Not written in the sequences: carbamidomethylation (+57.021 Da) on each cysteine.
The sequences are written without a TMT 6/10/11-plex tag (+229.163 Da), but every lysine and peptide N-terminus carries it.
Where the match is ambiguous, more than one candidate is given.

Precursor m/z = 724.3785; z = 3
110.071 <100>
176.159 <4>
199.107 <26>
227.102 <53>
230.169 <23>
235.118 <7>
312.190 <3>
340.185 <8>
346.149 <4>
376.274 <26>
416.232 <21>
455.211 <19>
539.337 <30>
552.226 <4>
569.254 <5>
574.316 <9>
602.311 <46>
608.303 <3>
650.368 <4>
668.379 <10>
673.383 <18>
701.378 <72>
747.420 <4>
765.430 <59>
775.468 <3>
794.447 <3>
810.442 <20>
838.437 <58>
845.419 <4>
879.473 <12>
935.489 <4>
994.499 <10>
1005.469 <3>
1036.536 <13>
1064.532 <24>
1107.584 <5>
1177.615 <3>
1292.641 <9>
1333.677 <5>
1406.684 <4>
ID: GEWVHPEIDNPEYK - 99%
Molecular formula: C94[13C]8H149N21[15N]2O29
Theoretical neutral mass: 2170.1101 Da
Intensity explained: 96%
Protein: Calreticulin (NEMVEDRAFT_v1g61368, A7RK57)
Protein's organism: Nematostella vectensis
Neutral mass: 2170.114 Da
Stretches of unproven order: G1-E2
Marked peaks: 110.071 immonium H; 199.107 int PE-CO; 227.102 int PE; 230.169 tag ion; 235.118 int HP; 340.185 int PEI; 376.274 y1; 416.232 b2; 455.211 int PEID; 539.337 y2; 569.254 int PEIDN; 574.316 a3; 602.311 b3; 650.368 y3-H2O; 668.379 y3; 673.383 a4; 701.378 b4; 747.420 y4-H2O; 765.430 y4; 810.442 a5; 838.437 b5; 879.473 y5; 935.489 b6; 994.499 y6; 1036.536 a7; 1064.532 b7; 1107.584 y7; 1177.615 b8; 1292.641 b9; 1333.677 y9; 1406.684 b10

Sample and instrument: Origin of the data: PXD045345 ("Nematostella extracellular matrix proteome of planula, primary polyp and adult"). The biological material was derived from Nematostella vectensis. Recorded for this sample: material: decellularized mesoglea (extracellular matrix). Digestion protease: trypsin. What were the spectra measured on? Q Exactive.